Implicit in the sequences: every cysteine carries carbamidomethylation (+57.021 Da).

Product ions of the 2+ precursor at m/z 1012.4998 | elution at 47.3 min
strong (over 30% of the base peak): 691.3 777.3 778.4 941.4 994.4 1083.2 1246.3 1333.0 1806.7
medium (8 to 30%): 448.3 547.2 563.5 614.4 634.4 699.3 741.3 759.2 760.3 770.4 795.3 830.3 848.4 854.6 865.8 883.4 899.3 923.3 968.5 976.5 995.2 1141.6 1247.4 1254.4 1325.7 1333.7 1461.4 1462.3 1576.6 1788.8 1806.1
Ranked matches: {"AASDALVAALEAYSGADTEAK": "near certain, 99%"}
Mods: none
Monoisotopic mass: 2022.9746 Da
Mass error: +5.2 ppm
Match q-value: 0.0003
From protein: Pyruvate:ferredoxin oxidoreductase (nifJ_3, A0A136WEC6)
Protein's organism: Anaerotignum neopropionicum
Fragment matches:
994.4: b11-H2O or y10-H2O
778.4: y8
691.3: y7
941.4: y9
1806.7: b19
1083.2: b12
448.3: y4
1788.8: b19-H2O
1333.7: b14
883.4: b10
760.3: y8-H2O
1325.7: y13
1576.6: b17
563.5: y5
923.3: y9-H2O
1141.6: y11
770.4: b9
634.4: y6
1254.4: y12
699.3: b8

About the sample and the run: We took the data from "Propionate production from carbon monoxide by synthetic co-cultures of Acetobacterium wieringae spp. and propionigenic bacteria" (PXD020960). Species in the dataset: Acetobacterium wieringae and Anaerotignum neopropionicum DSM 3847. Cleavage enzyme: trypsin. These are CID spectra acquired on LTQ Orbitrap. Fragment m/z values are accurate only to about 0.5.